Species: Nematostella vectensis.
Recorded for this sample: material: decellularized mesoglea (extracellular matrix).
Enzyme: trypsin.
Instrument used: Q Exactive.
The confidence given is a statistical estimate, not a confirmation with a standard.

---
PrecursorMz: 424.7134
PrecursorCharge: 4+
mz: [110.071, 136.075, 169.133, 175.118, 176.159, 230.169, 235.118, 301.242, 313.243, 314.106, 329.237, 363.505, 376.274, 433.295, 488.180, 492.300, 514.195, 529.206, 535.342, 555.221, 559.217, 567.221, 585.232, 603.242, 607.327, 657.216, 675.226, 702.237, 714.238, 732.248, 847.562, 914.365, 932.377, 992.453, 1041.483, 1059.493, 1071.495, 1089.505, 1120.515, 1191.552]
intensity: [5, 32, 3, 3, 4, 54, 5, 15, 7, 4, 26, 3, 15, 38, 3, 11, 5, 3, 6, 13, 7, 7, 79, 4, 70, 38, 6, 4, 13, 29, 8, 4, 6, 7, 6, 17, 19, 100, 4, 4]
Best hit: (tmt)-VYDPVYGSDGK(tmt), carrying a calcium ion in place of two protons (+37.947 Da) at an undetermined site (90%)
Peaks accounted for:
- 136.075: Y immonium
- 230.169: intact tag
- 301.242: a1
- 329.237: b1
- 376.274: y1
- 433.295: y2
- 492.300: b2
- 607.327: b3
- 657.216: PVYGSD(ca) internal
- 992.453: y7
- 1071.495: y8-H2O
- 1089.505: y8